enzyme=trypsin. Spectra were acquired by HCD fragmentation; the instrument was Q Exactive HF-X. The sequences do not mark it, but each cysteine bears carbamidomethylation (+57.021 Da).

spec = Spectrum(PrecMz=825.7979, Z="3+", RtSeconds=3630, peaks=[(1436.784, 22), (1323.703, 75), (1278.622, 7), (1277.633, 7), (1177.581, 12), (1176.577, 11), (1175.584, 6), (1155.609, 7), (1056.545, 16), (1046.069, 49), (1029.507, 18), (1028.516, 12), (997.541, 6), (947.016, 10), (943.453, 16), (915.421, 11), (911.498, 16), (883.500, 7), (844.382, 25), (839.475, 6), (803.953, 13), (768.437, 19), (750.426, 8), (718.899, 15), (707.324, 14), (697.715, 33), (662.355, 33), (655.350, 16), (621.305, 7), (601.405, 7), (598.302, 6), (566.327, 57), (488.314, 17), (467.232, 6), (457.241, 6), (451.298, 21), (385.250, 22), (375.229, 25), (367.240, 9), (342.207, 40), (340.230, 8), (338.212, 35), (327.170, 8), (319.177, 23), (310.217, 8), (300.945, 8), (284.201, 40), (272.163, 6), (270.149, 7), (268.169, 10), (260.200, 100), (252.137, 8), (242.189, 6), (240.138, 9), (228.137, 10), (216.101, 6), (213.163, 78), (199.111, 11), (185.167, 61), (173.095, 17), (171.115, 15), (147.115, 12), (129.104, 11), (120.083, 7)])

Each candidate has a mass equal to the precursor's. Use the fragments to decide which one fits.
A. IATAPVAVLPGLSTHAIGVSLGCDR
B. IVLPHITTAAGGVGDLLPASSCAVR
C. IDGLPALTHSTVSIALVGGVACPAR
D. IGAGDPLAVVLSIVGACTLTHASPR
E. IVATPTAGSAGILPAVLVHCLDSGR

IVATPTAGSAGILPAVLVHCLDSGR, option E.

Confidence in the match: 99%
Assigned peaks:
171.115 int VA
173.095 int AT
185.167 a2
199.111 int TP
213.163 b2
216.101 int AGS
252.137 int ATP-H2O
268.169 int PAV
270.149 int ATP
272.163 int VAT
284.201 b3
319.177 y3
327.170 int PTAG
367.240 b4-H2O
385.250 b4
662.355 y12++
707.324 y6
718.899 y13++
803.953 y15++
839.475 y16++
844.382 y7
911.498 y18++
943.453 y8
947.016 y19++
997.541 y20++
1046.069 y21++
1056.545 y9
1155.609 y10
1323.703 y12
1436.784 y13